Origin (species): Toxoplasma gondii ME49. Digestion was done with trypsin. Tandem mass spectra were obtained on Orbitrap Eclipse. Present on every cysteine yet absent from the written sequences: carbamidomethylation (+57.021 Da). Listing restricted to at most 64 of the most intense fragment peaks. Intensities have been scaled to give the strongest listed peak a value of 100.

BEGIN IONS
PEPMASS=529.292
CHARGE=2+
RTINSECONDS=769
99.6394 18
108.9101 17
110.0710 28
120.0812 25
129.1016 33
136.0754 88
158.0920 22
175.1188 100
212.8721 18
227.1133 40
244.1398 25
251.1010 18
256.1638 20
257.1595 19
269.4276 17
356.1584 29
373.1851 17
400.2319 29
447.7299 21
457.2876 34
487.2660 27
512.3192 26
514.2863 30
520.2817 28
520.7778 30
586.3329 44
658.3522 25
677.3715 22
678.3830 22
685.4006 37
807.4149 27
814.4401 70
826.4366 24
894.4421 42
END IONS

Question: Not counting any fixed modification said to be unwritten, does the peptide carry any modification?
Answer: None.

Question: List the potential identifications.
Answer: SREVVSPAGR (prob. 0.99)

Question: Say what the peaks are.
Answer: {"y1-NH3+": 158.09, "y1+": 175.12, "b2-NH3+": 227.11, "b2+": 244.14, "b3-NH3+": 356.16, "b3+": 373.19, "y4+": 400.23, "y5+": 487.27, "precursor-H2O++": 520.28, "precursor-NH3++": 520.78, "y6+": 586.33, "b6+": 658.35, "y7+": 685.40, "y8+": 814.44, "b8+": 826.44}

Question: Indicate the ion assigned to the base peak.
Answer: The signal at m/z 175.1188 is annotated y1+: the last residue (R), charge 1+.

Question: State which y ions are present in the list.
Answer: y1, y4, y5, y6, y7 and y8.